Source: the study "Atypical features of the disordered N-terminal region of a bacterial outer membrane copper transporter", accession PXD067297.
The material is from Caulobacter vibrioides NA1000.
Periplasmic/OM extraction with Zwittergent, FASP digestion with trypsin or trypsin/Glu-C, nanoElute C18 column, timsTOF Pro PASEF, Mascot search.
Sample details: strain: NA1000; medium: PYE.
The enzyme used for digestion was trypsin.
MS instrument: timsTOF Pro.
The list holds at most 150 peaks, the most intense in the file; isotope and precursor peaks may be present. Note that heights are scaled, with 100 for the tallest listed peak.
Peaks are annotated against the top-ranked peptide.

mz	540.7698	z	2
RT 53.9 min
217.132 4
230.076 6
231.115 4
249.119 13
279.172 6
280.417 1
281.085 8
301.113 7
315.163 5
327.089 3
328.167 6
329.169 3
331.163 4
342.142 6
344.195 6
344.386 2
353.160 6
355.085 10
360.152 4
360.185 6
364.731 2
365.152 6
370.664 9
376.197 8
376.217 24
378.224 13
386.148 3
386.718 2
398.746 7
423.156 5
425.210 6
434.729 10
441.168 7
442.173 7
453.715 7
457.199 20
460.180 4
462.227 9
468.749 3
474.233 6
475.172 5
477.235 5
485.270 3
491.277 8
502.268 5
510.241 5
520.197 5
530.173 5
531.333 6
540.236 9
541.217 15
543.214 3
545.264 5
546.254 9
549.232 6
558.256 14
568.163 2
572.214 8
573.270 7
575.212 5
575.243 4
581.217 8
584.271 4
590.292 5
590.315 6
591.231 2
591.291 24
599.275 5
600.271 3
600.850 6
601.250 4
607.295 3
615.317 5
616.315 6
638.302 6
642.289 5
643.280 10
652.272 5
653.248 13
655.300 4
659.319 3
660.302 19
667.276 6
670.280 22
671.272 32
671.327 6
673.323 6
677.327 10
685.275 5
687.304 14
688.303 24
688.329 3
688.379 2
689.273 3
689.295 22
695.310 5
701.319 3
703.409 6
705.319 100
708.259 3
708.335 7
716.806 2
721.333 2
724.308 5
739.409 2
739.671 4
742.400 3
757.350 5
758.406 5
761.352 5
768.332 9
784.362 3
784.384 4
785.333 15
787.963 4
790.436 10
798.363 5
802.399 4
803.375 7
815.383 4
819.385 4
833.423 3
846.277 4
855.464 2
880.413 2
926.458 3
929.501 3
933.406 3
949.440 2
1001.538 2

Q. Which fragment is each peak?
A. y2 279.172; y3 376.217; b2 249.119; b4 477.235; b6 705.319; b8 949.440; y6-H2O 701.319; y7-NH3 815.383; b2-H2O 231.115; b3-H2O 344.195; b5-H2O 573.270; b6-H2O 687.304; b6-NH3 688.303; b7-H2O 784.362; b7-NH3 785.333; a6 677.327

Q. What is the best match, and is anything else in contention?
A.
  FTLDNNPFL (prob. 95%)

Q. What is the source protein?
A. TonB-dependent receptor (CCNA_02910, A0A0H3CBS1), residues 356 to 364.

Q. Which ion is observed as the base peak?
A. Peak m/z 705.319 -> b6: the first 6 residues (FTLDNN), charge 1+.